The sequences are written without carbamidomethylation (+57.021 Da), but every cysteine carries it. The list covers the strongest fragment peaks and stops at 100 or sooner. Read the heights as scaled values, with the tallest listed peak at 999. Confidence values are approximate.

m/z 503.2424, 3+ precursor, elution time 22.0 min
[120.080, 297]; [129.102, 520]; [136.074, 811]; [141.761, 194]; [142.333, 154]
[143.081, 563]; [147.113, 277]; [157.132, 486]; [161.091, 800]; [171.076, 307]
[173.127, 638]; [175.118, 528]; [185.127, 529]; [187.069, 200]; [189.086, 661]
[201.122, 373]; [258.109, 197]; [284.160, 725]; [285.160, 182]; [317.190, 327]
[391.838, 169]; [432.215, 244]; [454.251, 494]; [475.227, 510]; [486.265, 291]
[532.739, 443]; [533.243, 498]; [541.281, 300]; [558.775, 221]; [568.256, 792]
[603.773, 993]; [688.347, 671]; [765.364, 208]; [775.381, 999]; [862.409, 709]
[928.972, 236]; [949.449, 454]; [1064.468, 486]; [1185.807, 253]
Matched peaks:
- 120.080: imm. F
- 143.081: int. AA
- 157.132: int. LA-CO
- 161.091: a2
- 171.076: b2-H2O
- 173.127: int. SL-CO
- 175.118: y1
- 185.127: int. LA
- 187.069: int. AD
- 189.086: b2
- 201.122: int. SL
- 258.109: int. AAD
- 284.160: b3-H2O
- 317.190: y3
- 454.251: y4
- 475.227: y9++
- 532.739: y10++
- 533.243: y10++ iso1
- 541.281: y5
- 568.256: y11++
- 603.773: y12++
- 688.347: y6
- 775.381: y7
- 862.409: y8
- 949.449: y9
- 1064.468: y10
Ranked matches:
  TSLAADSSSFSHAAR (99%)
Modifications: none
Formula: C62H98N20O24
Monoisotopic mass: 1506.7063 Da
Error: -0.6 ppm
Bonds covered: 12 of 14
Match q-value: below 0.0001

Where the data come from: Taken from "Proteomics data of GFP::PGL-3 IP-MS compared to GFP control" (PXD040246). The origin of the sample is Caenorhabditis elegans. Conditions of this sample: material: embryos; treatment: heat stress (26 °C); extract: GFP-Trap immunoprecipitation. Digestion was done with trypsin. Mass spectrometer Orbitrap Exploris 480, fragmentation HCD.